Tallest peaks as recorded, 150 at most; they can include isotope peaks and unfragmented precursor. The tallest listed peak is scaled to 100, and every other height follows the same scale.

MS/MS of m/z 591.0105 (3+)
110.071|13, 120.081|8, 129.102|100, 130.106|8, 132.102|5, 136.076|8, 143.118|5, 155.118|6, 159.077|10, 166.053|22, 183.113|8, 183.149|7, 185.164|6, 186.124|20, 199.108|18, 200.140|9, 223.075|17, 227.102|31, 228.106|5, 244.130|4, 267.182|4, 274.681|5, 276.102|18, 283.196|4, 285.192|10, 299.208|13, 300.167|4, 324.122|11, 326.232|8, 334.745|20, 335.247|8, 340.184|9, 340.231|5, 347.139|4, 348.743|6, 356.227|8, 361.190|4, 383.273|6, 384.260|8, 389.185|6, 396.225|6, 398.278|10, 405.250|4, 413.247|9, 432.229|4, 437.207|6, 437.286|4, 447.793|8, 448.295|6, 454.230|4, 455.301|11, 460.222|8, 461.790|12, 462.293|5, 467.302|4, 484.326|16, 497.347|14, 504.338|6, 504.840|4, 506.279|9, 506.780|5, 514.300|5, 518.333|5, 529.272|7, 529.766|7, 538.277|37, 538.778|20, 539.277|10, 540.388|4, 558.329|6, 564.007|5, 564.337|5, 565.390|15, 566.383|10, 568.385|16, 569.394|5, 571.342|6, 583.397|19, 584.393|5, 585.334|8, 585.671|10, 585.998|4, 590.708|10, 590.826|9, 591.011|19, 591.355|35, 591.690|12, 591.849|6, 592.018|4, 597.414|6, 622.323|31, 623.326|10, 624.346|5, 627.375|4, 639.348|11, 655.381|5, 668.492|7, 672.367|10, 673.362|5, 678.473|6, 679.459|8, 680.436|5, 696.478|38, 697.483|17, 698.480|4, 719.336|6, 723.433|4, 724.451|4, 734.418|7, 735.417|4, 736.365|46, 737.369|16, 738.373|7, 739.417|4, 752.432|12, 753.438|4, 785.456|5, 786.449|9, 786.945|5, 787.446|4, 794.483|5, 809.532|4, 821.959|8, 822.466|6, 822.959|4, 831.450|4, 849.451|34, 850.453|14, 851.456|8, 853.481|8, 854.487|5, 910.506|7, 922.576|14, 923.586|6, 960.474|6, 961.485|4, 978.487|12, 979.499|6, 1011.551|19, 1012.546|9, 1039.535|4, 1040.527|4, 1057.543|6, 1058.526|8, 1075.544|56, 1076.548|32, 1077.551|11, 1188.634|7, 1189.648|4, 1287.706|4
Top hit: KAVGKVIPELNGKLTGM(+15.99)
Chance of being right: 50%
Runners-up: KAVGKVLPELNGKLTGM(+15.99) (50%)
The I/L forms fit the peaks equally well.
Fragment annotation for the leading candidate:
* 166.053 = y1
* 223.075 = y2
* 324.122 = y3
* 437.207 = y4
* 622.323 = y6
* 736.365 = y7
* 849.451 = y8
* 978.487 = y9
* 1075.544 = y10
* 538.277 = y10++
* 1188.634 = y11
* 1287.706 = y12
* 786.449 = y15++
* 821.959 = y16++
* 200.140 = b2
* 299.208 = b3
* 356.227 = b4
* 484.326 = b5
* 583.397 = b6
* 696.478 = b7
* 348.743 = b7++
* 922.576 = b9
* 461.790 = b9++
* 518.333 = b10++
* 724.451 = b14++
* 159.077 = y2-CH4SO
* 558.329 = y6-CH4SO
* 672.367 = y7-CH4SO
* 719.336 = y7-NH3
* 785.456 = y8-CH4SO
* 960.474 = y9-H2O
* 1011.551 = y10-CH4SO
* 1057.543 = y10-H2O
* 1058.526 = y10-NH3
* 506.279 = y10-CH4SO++
* 529.272 = y10-H2O++
* 529.766 = y10-NH3++
* 183.113 = b2-NH3
* 467.302 = b5-NH3
* 283.196 = b6-H2O++
* 678.473 = b7-H2O
* 340.231 = b7-NH3++
* 794.483 = b16-H2O++
* 585.334 = parent-NH3+++
* 591.011 = parent+++
* 186.124 = internal GK
* 199.108 = internal PE-CO
* 227.102 = internal PE
* 285.192 = internal VGK
* 300.167 = internal NGK
* 340.184 = internal IPE
* 384.260 = internal VGKV
* 398.278 = internal GKVI
* 454.230 = internal PELN
* 639.348 = internal PELNGK
* 228.106 = internal PE M+1
* 462.293 = b9++ M+1
* 506.780 = y10-CH4SO++ M+1
* 538.778 = y10++ M+1
* 539.277 = y10++ M+2
* 585.671 = parent-NH3+++ M+1
* 623.326 = y6 M+1
* 697.483 = b7 M+1
* 737.369 = y7 M+1
* 738.373 = y7 M+2
* 786.945 = y15++ M+1
* 787.446 = y15++ M+2
* 822.466 = y16++ M+1
* 850.453 = y8 M+1
* 851.456 = y8 M+2
* 923.586 = b9 M+1
* 961.485 = y9-H2O M+1
* 1012.546 = y10-CH4SO M+1
* 1076.548 = y10 M+1
* 1077.551 = y10 M+2

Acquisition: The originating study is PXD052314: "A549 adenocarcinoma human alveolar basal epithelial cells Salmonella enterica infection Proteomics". Organisms in this study: Escherichia coli and Homo sapiens. Conditions of this sample: strain: A549; material: cells. Enzyme: none (no digestion step). Precursors were fragmented using HCD; instrument: Orbitrap Exploris 480.